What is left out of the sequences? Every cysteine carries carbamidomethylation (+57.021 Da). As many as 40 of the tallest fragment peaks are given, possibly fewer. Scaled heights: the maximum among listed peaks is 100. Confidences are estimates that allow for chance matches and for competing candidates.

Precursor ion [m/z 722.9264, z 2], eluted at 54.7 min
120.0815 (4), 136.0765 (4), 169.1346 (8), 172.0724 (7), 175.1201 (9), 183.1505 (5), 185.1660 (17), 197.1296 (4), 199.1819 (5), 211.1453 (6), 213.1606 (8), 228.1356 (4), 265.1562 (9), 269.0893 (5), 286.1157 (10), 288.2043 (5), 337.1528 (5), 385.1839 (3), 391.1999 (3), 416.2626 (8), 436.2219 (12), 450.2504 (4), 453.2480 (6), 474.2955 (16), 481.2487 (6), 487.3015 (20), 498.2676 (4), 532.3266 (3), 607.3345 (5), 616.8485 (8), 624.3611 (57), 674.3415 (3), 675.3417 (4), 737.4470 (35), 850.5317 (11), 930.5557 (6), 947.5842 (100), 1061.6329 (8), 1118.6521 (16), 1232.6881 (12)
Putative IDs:
#1 VLNGNPLLHAQLR	confident
Modified residues: none
Elemental formula: C64H109N21O17
Theoretical neutral mass: 1443.8310 Da
Precursor error: +5.0 ppm
Observed mass: 1443.838 Da
Order taken from the database: V1-L2
What each peak is: y8 (947.5842); y5 (624.3611); y6 (737.4470); y4 (487.3015); a2 (185.1660); y10 (1118.6521); y8 2+ (474.2955); y11 (1232.6881); y7 (850.5317); int(NGN) (286.1157); y1 (175.1201); y3 (416.2626); y11 2+ (616.8485); b2 (213.1606); y9 (1061.6329); int(NG) (172.0724); y8-NH3 (930.5557); b5-NH3 (481.2487); int(PL) (211.1453); y5-NH3 (607.3345); y2 (288.2043); int(PL-CO) (183.1505); b5 (498.2676); int(LHAQ) (450.2504); int(LN) (228.1356); int(PLLHA) (532.3266)

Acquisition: Source species: Homo sapiens. Fragmentation by HCD.